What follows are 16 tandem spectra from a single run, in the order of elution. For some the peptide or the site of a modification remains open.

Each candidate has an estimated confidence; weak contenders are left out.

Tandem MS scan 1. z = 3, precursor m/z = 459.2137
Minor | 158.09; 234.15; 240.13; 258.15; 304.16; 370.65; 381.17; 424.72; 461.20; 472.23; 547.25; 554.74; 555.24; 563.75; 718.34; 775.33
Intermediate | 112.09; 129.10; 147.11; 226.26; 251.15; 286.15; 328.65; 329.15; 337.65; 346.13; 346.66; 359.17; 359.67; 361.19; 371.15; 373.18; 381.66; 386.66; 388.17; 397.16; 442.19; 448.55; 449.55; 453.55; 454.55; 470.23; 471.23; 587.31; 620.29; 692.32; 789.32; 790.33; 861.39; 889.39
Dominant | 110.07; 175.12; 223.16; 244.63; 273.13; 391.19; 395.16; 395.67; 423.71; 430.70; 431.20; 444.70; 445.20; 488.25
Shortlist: {"HIQKEDVPSER, carrying a calcium ion in place of two protons (+37.947 Da) at an undetermined site": "highly likely"}
Protein's organism: Bos taurus
Ions assigned: 488.25 (y4); 110.07 (imm(H)); 395.16 (b6^2); 175.12 (y1); 223.16 (a2); 244.63 (y4^2); 444.70 (b7^2); 391.19 (y3); 251.15 (b2); 286.15 (y2-H2O); 373.18 (y3-H2O); 470.23 (y4-H2O); 587.31 (y5); 361.19 (b3-H2O); 789.32 (b6); 112.09 (imm(R-NH3)); 304.16 (y2); 240.13 (internal KE-H2O); 158.09 (y1-NH3); 370.65 (y6^2); 258.15 (internal KE)

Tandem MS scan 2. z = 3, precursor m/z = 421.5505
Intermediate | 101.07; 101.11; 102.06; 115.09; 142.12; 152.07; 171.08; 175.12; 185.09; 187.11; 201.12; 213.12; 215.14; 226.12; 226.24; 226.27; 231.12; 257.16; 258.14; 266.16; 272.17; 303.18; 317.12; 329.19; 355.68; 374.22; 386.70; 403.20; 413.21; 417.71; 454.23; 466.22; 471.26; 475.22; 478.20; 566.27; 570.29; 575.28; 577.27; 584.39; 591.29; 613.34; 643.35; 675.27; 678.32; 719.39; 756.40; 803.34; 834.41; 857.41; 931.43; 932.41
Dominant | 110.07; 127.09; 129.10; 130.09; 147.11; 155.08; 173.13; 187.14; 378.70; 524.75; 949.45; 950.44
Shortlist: {"ITVDDKH[Oxidation]YQK": "about even"}
Ions assigned: 129.10 (y1-H2O); 949.45 (y7); 147.11 (y1); 187.14 (a2); 110.07 (imm(H)); 130.09 (y1-NH3); 524.75 (y8^2); 591.29 (y4); 475.22 (y7^2); 101.07 (imm(Q)); 834.41 (y6); 575.28 (y9^2); 258.14 (y2-NH3); 417.71 (y6^2); 257.16 (y2-H2O); 719.39 (y5); 215.14 (b2); 101.11 (imm(K)); 466.22 (y7-H2O^2); 566.27 (y9-H2O^2); 932.41 (y7-NH3); 413.21 (b7^2); 931.43 (y7-H2O)

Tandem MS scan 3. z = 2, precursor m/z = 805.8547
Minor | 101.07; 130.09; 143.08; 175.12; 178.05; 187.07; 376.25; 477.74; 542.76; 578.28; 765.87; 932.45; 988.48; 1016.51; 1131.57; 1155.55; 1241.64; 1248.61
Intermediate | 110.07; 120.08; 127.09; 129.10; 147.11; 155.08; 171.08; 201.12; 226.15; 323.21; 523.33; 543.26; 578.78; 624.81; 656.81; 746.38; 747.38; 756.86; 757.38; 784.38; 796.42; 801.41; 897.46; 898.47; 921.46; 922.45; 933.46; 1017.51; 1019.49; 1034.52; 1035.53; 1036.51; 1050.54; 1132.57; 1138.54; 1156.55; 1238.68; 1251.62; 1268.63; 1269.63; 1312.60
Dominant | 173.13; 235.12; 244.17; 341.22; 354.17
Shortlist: {"TVDM[Oxidation]EST[Phospho]EVFTKK": "more likely than not", "TVDM[Oxidation]ES[Phospho]TEVFTKK": "less likely"}
Protein's organism: Bos taurus
Ions assigned, taking the likeliest candidate: 173.13 (a2); 129.10 (y1-H2O); 147.11 (y1); 523.33 (y4); 120.08 (imm(F)); 201.12 (b2); 656.81 (y11-H3PO4^2); 1050.54 (y9-H3PO4); 756.86 (prec-H3PO4^2); 1312.60 (y11-H3PO4); 1019.49 (y8); 933.46 (y7 M+1); 932.45 (y7); 130.09 (y1-NH3); 376.25 (y3)

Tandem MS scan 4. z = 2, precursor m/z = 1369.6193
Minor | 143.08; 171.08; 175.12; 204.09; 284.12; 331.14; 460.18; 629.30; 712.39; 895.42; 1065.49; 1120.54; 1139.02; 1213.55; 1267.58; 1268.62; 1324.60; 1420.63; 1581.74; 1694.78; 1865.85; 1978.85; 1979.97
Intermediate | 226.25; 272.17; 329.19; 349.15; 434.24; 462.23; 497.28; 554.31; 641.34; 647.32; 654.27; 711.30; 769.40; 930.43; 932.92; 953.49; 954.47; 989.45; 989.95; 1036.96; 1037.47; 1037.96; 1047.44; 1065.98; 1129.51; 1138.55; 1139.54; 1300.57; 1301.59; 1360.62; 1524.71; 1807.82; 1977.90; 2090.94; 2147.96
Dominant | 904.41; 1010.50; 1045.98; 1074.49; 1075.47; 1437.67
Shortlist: {"GFSGLQGPPGPPGS[Phospho]PGEQGPSGASGPAGPR via the M+1 peak": "almost certain"}
Monoisotopic mass: 2736.2293 Da
Backbone bonds with an ion: 14 of 29
Protein's organism: Homo sapiens
Ions assigned: 1045.98 (y23^2); 1074.49 (y24^2); 1010.50 (y12); 1138.55 (y13); 641.34 (y7); 953.49 (y11); 554.31 (y6); 769.40 (y9); 329.19 (y3); 434.24 (a5); 1360.62 (prec-NH3^2); 497.28 (y5); 1037.47 (y23-H2O^2 M+1); 1065.98 (y24-NH3^2); 1129.51 (y25-H2O^2); 462.23 (b5); 2090.94 (y23); 1036.96 (y23-H2O^2); 272.17 (y2); 647.32 (b7); 349.15 (b4); 2147.96 (y24); 175.12 (y1); 1065.49 (y24-H2O^2); 284.12 (internal PGE); 629.30 (b7-H2O); 331.14 (b4-H2O)

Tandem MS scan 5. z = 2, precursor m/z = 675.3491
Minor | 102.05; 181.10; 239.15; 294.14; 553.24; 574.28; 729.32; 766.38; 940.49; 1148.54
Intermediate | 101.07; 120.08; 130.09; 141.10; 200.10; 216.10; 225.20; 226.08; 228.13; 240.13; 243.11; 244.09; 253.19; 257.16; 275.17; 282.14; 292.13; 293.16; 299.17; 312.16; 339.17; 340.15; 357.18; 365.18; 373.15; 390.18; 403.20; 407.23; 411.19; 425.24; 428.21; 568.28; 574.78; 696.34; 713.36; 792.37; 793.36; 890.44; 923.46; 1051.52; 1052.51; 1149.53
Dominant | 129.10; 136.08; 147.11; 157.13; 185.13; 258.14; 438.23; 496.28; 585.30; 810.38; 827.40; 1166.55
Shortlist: {"ALNE[Dehydrated]INQFYQK": "highly likely"}
Monoisotopic mass: 1348.6775 Da
Backbone bonds with an ion: 9 of 10
Protein's organism: Bos taurus
Ions assigned: 157.13 (a2); 827.40 (y6); 129.10 (y1-H2O); 147.11 (y1); 438.23 (y3); 185.13 (b2); 258.14 (y2-NH3); 810.38 (y6-NH3); 585.30 (y4); 136.08 (imm(Y)); 275.17 (y2); 130.09 (y1-NH3); 243.11 (internal NQ); 257.16 (y2-H2O); 696.34 (y5-NH3); 390.18 (internal NQF); 120.08 (imm(F)); 923.46 (y7-NH3); 292.13 (internal YQ); 713.36 (y5); 101.07 (imm(Q)); 282.14 (b3-NH3); 226.08 (internal NE[Dehydrated]); 299.17 (b3); 1051.52 (y8); 228.13 (internal LN); 339.17 (internal LNE[Dehydrated]); 574.78 (y9-NH3^2); 568.28 (y4-NH3); 574.28 (y9-H2O^2); 1148.54 (y9-NH3); 553.24 (internal NQFY); 940.49 (y7)

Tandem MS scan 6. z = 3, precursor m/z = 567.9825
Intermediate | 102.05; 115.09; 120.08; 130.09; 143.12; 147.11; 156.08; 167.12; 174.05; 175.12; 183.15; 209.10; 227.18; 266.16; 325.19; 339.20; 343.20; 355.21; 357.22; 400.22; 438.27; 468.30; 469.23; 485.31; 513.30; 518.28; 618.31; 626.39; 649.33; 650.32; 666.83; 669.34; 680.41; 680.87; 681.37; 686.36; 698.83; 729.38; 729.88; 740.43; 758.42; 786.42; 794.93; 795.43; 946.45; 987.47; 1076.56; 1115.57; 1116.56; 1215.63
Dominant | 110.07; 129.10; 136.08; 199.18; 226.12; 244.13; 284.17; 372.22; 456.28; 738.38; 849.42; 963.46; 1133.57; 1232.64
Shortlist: {"ILDKVGINYW[Dioxidation]LAHK": "highly likely"}
Monoisotopic mass: 1700.9250 Da
Backbone bonds with an ion: 12 of 13
Protein's organism: Bos taurus
Ions assigned: 129.10 (y1-H2O); 199.18 (a2); 1133.57 (y9); 110.07 (imm(H)); 136.08 (imm(Y)); 963.46 (y7); 284.17 (y2); 1232.64 (y10); 244.13 (internal DK); 738.38 (y12^2); 456.28 (internal LDKV); 849.42 (y6); 686.36 (y5); 343.20 (internal DKV); 795.43 (y13^2 M+1); 147.11 (y1); 355.21 (y3); 794.93 (y13^2); 227.18 (b2); 266.16 (y2-H2O); 680.87 (y11^2); 626.39 (b6); 130.09 (y1-NH3); 1116.56 (y9-NH3); 669.34 (y5-NH3); 1076.56 (y8); 209.10 (internal AH); 946.45 (y7-NH3); 729.88 (y12-NH3^2); 1215.63 (y10-NH3); 729.38 (y12-H2O^2)

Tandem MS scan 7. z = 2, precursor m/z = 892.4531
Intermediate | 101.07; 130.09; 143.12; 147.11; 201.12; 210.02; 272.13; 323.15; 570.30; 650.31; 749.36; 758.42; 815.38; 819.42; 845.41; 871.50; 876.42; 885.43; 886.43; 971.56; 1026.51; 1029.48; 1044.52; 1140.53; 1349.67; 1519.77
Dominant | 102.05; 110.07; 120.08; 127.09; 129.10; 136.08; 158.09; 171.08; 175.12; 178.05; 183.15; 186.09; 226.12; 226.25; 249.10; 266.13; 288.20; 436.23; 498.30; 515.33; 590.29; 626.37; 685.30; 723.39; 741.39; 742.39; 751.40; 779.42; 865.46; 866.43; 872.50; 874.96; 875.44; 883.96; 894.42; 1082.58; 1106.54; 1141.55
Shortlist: {"HQGLPQEVLNENLLR + an aluminium ion in place of three protons (+23.958 Da) (site open)": "highly likely"}
Protein's organism: Bos taurus
Ions assigned: 883.96 (prec-NH3^2); 175.12 (y1); 110.07 (imm(H)); 626.37 (y5-H2O); 266.13 (b2); 498.30 (y4-NH3); 436.23 (b4); 158.09 (y1-NH3); 249.10 (b2-NH3); 288.20 (y2); 741.39 (y6-NH3); 1106.54 (y9-NH3); 102.05 (imm(E)); 515.33 (y4); 101.07 (imm(Q)); 1026.51 (b9); 1140.53 (b10); 323.15 (b3); 871.50 (y7); 758.42 (y6)

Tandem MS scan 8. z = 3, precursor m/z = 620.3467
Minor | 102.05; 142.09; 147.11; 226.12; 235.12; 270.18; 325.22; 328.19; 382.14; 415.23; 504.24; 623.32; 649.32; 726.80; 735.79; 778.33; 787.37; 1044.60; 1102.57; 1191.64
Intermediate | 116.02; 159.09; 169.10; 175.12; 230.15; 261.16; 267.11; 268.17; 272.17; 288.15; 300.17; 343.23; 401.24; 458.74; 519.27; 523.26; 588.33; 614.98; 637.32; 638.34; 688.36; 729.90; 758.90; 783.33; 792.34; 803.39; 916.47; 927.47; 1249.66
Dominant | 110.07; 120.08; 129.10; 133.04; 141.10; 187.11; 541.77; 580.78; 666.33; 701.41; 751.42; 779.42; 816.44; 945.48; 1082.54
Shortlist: {"TKIPAVFK[Carboxymethyl]IDALNENK": "more likely than not"}
Ions assigned: 129.10 (y1-H2O); 120.08 (imm(F)); 916.47 (y8); 230.15 (b2); 458.74 (y8^2); 803.39 (y7); 343.23 (b3); 758.90 (y13^2); 261.16 (y2); 688.36 (y6); 147.11 (y1); 1102.57 (y9); 504.24 (y4); 102.05 (imm(E)); 325.22 (b3-H2O)

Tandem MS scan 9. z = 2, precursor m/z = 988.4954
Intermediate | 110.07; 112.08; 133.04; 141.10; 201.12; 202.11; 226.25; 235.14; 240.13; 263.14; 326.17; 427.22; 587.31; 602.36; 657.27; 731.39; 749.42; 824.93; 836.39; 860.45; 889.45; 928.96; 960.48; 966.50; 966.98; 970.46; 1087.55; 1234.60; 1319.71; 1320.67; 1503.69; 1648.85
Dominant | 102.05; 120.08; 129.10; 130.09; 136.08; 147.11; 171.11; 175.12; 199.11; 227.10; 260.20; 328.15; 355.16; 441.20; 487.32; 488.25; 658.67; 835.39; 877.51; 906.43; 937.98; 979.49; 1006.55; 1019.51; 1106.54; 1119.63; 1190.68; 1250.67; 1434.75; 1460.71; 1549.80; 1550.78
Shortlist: {"TPEVDDEALEKFDK[Formyl]ALK": "highly likely"}
Monoisotopic mass: 1974.9786 Da
Backbone bonds with an ion: 15 of 16
Protein's organism: Bos taurus
Ions assigned: 129.10 (y1-H2O); 906.43 (b16-H2O^2); 328.15 (b3); 227.10 (internal PE); 199.11 (b2); 147.11 (y1); 937.98 (y16^2); 171.11 (a2); 1549.80 (y13); 120.08 (imm(F)); 1119.63 (y9); 1006.55 (y8); 877.51 (y7); 487.32 (y4); 102.05 (imm(E)); 130.09 (y1-NH3); 979.49 (prec-H2O^2); 1190.68 (y10); 260.20 (y2); 1434.75 (y12); 749.42 (y6); 427.22 (b4); 1319.71 (y11); 657.27 (b6); 824.93 (y14^2); 889.45 (y15^2); 602.36 (y5); 1648.85 (y14); 928.96 (y16-H2O^2); 326.17 (internal PEV)

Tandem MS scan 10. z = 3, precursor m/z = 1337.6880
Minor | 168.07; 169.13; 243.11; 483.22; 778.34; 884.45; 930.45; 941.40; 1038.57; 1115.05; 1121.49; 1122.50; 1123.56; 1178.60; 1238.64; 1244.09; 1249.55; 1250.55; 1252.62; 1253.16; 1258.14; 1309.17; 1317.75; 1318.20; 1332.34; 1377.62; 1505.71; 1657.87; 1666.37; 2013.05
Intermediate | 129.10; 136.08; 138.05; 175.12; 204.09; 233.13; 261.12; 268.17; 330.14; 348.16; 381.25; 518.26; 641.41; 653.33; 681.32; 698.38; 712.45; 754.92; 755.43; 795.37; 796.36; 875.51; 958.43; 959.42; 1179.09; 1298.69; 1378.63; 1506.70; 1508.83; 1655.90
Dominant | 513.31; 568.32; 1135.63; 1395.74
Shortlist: {"YPSYGLNYYQQKPVALIN[Deamidated]NQFLPYPYYAKPAAVR": "about even", "YPSYGLNYYQQKPVALINN[Deamidated]QFLPYPYYAKPAAVR": "less likely", "YPSYGLNYYQQKPVALINNQ[Deamidated]FLPYPYYAKPAAVR": "less likely"}
Protein's organism: Bos taurus
Ions assigned, taking the likeliest candidate: 1395.74 (y12); 1135.63 (y10); 513.31 (y5); 568.32 (y10^2); 233.13 (a2); 698.38 (y12^2); 1508.83 (y13); 136.08 (imm(Y)); 261.12 (b2); 1655.90 (y14); 875.51 (y8); 712.45 (y7); 1298.69 (y11); 175.12 (y1); 348.16 (b3); 381.25 (internal PVAL); 641.41 (y6); 795.37 (b7); 268.17 (internal PVA); 330.14 (b3-H2O); 1378.63 (b11 M+1); 681.32 (b6); 653.33 (a6); 754.92 (y13^2); 1506.70 (b12 M+1); 958.43 (b8); 518.26 (internal PSYGL); 1377.62 (b11); 1038.57 (y9); 1178.60 (b20^2); 941.40 (b8-NH3); 1250.55 (b10 M+1); 778.34 (b7-NH3); 1122.50 (b9 M+1); 1121.49 (b9); 243.11 (b2-H2O); 1249.55 (b10); 2013.05 (y17); 1505.71 (b12)

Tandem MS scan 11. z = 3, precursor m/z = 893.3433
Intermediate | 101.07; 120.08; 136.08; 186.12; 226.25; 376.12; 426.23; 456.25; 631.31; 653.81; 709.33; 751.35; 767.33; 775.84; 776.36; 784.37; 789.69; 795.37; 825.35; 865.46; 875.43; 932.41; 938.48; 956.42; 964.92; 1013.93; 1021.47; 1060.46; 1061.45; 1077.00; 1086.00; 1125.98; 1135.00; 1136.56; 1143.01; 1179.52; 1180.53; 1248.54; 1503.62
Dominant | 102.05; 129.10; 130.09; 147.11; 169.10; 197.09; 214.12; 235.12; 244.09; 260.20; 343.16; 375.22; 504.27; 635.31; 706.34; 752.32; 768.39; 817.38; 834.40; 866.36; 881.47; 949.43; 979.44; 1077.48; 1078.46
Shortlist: {"VNELS[Phospho]KDIGS[Phospho]ES[Phospho]TEDQAMEDIK": "almost certain"}
Monoisotopic mass: 2677.0156 Da
Backbone bonds with an ion: 15 of 21
Protein's organism: Bos taurus
Ions assigned: 949.43 (y8); 260.20 (y2); 706.34 (y6); 214.12 (b2); 147.11 (y1); 635.31 (y5); 343.16 (b3); 504.27 (y4); 1078.46 (y9); 881.47 (b8-H3PO4); 129.10 (y1-H2O); 834.40 (y7); 375.22 (y3); 866.36 (b7); 979.44 (b8); 244.09 (internal NE); 130.09 (y1-NH3); 817.38 (y7-NH3); 102.05 (imm(E)); 197.09 (b2-NH3); 768.39 (b7-H3PO4); 186.12 (a2); 938.48 (b9-H3PO4); 1060.46 (y9-H2O); 932.41 (y8-NH3); 1061.45 (y9-NH3); 376.12 (internal MED); 1180.53 (y10 M+1); 1248.54 (y11-H3PO4); 101.07 (imm(Q)); 1179.52 (y10); 456.25 (b4)

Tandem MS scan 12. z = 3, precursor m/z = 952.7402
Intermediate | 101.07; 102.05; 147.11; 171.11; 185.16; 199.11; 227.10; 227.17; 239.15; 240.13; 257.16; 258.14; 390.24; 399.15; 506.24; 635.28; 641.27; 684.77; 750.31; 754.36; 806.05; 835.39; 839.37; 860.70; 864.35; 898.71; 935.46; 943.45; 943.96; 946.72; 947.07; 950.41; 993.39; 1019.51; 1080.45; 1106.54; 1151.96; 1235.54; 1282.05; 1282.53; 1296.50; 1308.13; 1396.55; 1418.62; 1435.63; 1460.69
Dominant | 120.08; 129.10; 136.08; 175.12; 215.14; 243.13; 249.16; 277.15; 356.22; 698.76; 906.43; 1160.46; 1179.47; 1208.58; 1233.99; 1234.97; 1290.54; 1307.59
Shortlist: {"YLLFC[Carbamidomethyl]MENSAEPEQSLAC[Carbamidomethyl]QC[Carbamidomethyl]LVR, carrying a calcium ion in place of two protons (+37.947 Da) at an undetermined site": "highly likely"}
Protein's organism: Bos taurus
Ions assigned: 136.08 (imm(Y)); 249.16 (a2); 277.15 (b2); 1233.99 (y20^2); 1290.54 (y21^2); 1160.46 (y19^2); 175.12 (y1); 120.08 (imm(F)); 906.43 (y7); 860.70 (y21^3); 1460.69 (y12); 101.07 (imm(Q)); 1106.54 (y9); 947.07 (prec-NH3^3); 390.24 (b3); 1080.45 (y18^2); 257.16 (y2-NH3); 835.39 (y6); 1019.51 (y8); 950.41 (y16^2); 102.05 (imm(E))

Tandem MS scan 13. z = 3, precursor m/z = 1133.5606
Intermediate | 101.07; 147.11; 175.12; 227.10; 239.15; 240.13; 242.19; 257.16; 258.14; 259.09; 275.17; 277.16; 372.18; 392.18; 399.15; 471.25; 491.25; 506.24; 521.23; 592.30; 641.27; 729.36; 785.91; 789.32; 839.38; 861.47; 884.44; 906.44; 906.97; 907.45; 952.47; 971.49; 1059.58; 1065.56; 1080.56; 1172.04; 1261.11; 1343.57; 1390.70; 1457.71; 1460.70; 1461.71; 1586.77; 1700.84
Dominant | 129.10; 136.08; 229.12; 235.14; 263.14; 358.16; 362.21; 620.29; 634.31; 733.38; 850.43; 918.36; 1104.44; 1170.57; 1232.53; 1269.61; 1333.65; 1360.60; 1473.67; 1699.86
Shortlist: {"VYVEELKPTPEGDLEILLQKWEN[Ammonia-loss]GEC[Carbamidomethyl]AQK": "more likely than not"}
Ions assigned: 1269.61 (y22^2); 1104.44 (y9); 129.10 (y1-H2O); 263.14 (b2); 1170.57 (y20^2); 1232.53 (y10); 620.29 (b5); 235.14 (a2); 358.16 (internal VEE); 850.43 (b15^2); 733.38 (b6); 136.08 (imm(Y)); 1360.60 (y11); 918.36 (y8); 1333.65 (y23^2); 1473.67 (y12); 362.21 (b3); 229.12 (internal VE); 1699.86 (b15); 521.23 (internal YVEE); 789.32 (y7); 491.25 (b4); 1586.77 (y13); 147.11 (y1); 1261.11 (y22-NH3^2); 471.25 (b8-NH3^2); 1343.57 (y11-NH3); 729.36 (b13^2); 101.07 (imm(Q)); 257.16 (y2-H2O); 259.09 (internal EE); 1059.58 (b9); 242.19 (internal LK); 506.24 (y4); 392.18 (internal YVE); 227.10 (internal PE); 1457.71 (b13); 592.30 (a5); 785.91 (b14^2); 861.47 (b7); 372.18 (internal EEL); 258.14 (y2-NH3); 275.17 (y2); 906.97 (b16^2); 906.44 (y15-NH3^2); 399.15 (internal PEGD); 971.49 (y16^2)

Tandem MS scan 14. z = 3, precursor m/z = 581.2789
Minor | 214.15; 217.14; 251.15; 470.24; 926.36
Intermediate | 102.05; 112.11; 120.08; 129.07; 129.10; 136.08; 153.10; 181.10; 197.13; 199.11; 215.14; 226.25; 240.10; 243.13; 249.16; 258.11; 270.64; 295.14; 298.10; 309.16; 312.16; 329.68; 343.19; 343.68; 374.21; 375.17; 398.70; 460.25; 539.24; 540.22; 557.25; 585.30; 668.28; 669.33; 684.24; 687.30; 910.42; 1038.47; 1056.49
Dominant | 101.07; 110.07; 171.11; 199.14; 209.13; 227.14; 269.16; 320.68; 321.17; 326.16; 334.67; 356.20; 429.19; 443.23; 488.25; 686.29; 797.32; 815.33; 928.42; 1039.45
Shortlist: {"[Delta:H(2)C(2)]-LSFNPTQLEEQC[Carbamidomethyl]HI": "highly likely"}
Monoisotopic mass: 1740.8141 Da
Backbone bonds with an ion: 11 of 13
Protein's organism: Bos taurus
Ions assigned: 488.25 (b4); 227.14 (b2); 269.16 (y2); 101.07 (imm(Q)); 815.33 (y6); 928.42 (y7); 171.11 (internal PT-CO); 110.07 (imm(H)); 199.14 (a2); 356.20 (b3-H2O); 429.19 (y3); 686.29 (y5); 1039.45 (y8-NH3); 797.32 (y6-H2O); 209.13 (b2-H2O); 460.25 (a4); 374.21 (b3); 120.08 (imm(F)); 102.05 (imm(E)); 298.10 (internal C[Carbamidomethyl]H); 540.22 (y4-NH3); 112.11 (a1); 668.28 (y5-H2O); 181.10 (internal PT-H2O); 1056.49 (y8); 243.13 (internal LE); 215.14 (internal LE-CO); 1038.47 (y8-H2O); 557.25 (y4); 539.24 (y4-H2O); 669.33 (b6-NH3); 199.11 (internal PT); 258.11 (internal EQ); 585.30 (b5); 240.10 (internal EQ-H2O); 470.24 (b4-H2O); 251.15 (y2-H2O)

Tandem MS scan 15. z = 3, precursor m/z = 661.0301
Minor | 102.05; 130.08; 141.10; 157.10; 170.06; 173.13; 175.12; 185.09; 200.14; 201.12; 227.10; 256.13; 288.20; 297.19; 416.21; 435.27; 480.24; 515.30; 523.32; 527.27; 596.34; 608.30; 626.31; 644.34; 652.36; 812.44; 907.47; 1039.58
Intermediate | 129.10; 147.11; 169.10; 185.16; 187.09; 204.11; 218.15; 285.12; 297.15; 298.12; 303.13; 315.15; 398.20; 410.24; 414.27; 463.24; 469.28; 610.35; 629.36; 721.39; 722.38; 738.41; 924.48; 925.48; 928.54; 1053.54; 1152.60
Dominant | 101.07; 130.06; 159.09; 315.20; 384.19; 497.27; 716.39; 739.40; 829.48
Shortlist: {"SPAQILQ[Deamidated]WQVLSNTVPAK": "highly likely"}
Monoisotopic mass: 1980.0680 Da
Backbone bonds with an ion: 15 of 17
Protein's organism: Bos taurus
Ions assigned: 315.20 (y3); 159.09 (imm(W)); 739.40 (b7); 716.39 (y7); 829.48 (y8); 497.27 (b5); 101.07 (imm(Q)); 384.19 (b4); 928.54 (y9); 610.35 (b6); 1053.54 (b9); 925.48 (b8); 147.11 (y1); 297.15 (internal PAQ); 315.15 (internal WQ); 629.36 (y6); 218.15 (y2); 285.12 (internal SNT-H2O); 169.10 (internal PA); 129.10 (y1-H2O); 1152.60 (b10); 410.24 (internal PAQI); 303.13 (internal SNT); 414.27 (y4); 469.28 (a5); 721.39 (b7-H2O); 157.10 (a2); 185.09 (b2); 652.36 (internal PAQILQ[Deamidated]); 130.08 (y1-NH3); 141.10 (internal PA-CO); 256.13 (b3); 416.21 (internal LSNT); 1039.58 (y10-NH3); 480.24 (b5-NH3); 907.47 (b8-H2O); 200.14 (y2-H2O); 201.12 (y2-NH3); 297.19 (y3-H2O); 523.32 (internal PAQIL)

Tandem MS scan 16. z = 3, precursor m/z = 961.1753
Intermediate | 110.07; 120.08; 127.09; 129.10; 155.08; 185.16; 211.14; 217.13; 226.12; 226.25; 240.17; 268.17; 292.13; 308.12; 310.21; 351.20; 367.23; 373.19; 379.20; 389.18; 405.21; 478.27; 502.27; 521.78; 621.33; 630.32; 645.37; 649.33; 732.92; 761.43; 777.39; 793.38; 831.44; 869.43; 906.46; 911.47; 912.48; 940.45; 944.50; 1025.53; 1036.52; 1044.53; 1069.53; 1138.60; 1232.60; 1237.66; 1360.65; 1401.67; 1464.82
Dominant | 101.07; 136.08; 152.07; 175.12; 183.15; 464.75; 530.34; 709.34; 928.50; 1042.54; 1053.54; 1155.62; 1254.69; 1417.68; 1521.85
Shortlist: no peptide assigned

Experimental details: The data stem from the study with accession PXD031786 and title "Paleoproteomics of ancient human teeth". The sample analysed here came from Homo sapiens. The sample: material: ancient tooth. Proteolytic enzyme: trypsin. What were the spectra measured on? Orbitrap Exploris 480.